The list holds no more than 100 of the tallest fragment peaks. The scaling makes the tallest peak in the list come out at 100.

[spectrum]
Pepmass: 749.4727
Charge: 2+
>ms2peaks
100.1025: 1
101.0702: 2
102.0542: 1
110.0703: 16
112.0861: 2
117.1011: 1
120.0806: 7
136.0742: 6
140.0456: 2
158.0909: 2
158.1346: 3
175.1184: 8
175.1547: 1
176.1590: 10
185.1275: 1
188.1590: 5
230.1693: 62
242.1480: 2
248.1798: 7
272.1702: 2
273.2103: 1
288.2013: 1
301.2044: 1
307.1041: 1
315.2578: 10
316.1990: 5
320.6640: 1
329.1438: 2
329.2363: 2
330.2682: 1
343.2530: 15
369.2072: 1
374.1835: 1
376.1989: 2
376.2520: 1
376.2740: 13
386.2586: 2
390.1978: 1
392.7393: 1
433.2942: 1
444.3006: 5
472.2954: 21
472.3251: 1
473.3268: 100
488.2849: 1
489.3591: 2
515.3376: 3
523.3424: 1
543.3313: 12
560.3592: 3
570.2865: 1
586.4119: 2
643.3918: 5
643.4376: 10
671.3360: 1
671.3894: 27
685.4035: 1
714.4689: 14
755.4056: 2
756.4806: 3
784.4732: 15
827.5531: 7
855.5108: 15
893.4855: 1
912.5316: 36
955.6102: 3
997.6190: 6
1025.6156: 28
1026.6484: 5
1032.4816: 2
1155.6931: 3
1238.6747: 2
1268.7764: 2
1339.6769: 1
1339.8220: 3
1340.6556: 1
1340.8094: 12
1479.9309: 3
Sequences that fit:
* [TMT6plex]-LEAQLAGIPK[TMT6plex] (confidence 99%)
Modifications: a TMT 6/10/11-plex tag on the N-terminus and a TMT 6/10/11-plex tag on K10; Chemical formula: C63[13C]8H122N14[15N]2O18; Error: -1.6 ppm; Intensity explained: 76%; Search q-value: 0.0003; Measured neutral mass: 1496.931 Da; Residues whose order the peaks leave open: none
Assigned peaks:
101.07 imm(Q)
102.05 imm(E)
185.13 int. LA
230.17 tag ion
242.15 int. QL
315.26 a1
329.14 int. EAQ
343.25 b1
376.27 y1
444.30 a2
472.30 b2
473.33 y2
515.34 a3
543.33 b3
586.41 y3
643.39 a4
643.44 y4
671.39 b4
714.47 y5
756.48 a5
784.47 b5
827.55 y6
855.51 b6
912.53 b7
955.61 y7
997.62 a8
1025.62 b8
1026.65 y8
1155.69 y9

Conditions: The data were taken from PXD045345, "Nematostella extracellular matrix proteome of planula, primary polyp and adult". The sample under study is from Nematostella vectensis. Conditions of this sample: material: decellularized mesoglea (extracellular matrix). Digestion: trypsin. The instrument was Q Exactive.